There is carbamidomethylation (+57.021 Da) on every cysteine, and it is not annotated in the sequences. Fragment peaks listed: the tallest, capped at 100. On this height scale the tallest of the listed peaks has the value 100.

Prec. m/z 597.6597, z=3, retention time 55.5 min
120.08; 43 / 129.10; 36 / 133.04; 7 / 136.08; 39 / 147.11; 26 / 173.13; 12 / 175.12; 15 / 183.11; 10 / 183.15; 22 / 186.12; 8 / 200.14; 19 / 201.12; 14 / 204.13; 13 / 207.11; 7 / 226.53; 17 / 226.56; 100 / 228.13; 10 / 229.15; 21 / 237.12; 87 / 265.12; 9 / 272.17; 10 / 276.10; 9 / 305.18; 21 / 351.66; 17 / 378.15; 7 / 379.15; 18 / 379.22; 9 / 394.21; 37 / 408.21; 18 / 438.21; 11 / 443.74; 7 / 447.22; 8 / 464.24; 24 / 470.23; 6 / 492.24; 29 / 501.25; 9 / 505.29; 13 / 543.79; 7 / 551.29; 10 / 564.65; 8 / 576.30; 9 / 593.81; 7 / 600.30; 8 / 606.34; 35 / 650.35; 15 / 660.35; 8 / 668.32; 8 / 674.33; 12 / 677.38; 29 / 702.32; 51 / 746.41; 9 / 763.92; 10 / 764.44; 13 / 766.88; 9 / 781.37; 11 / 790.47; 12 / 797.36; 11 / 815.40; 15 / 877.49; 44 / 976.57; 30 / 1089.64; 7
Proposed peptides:
1. TYDKGHIVSLATSLTGK [99%]
Mass error: -0.1 ppm; Bond coverage: 11 of 16; Protein match: Glycoside hydrolase family 65 protein (CBS1_05475, A0AAE5XAZ7); Protein positions: 185-201; Organism: Fervidobacterium changbaicum; Order taken from the database: T1-Y2, D3-H6, S13-L14
Annotation: 237.12 is a(2), 702.32 is b(6), 877.49 is y(9), 136.08 is imm(Y), 129.10 is y(1)-18, 606.34 is y(6), 976.57 is y(10), 492.24 is b(9)-18^2, 677.38 is y(7), 147.11 is y(1), 305.18 is y(3), 408.21 is b(7)^2, 351.66 is b(6)^2, 815.40 is b(7), 201.12 is y(4)-17^2, 204.13 is y(2), 505.29 is y(5), 790.47 is y(8), 438.21 is DKGH internal, 763.92 is y(15)^2, 501.25 is b(9)^2, 265.12 is b(2), 186.12 is y(2)-18, 660.35 is y(7)-17, 1089.64 is y(11)

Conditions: The sample comes from Fervidobacterium changbaicum. The sample: strain: CBS-1; genome: CP026721. Protease used: trypsin. Acquisition was done on Orbitrap Exploris 480.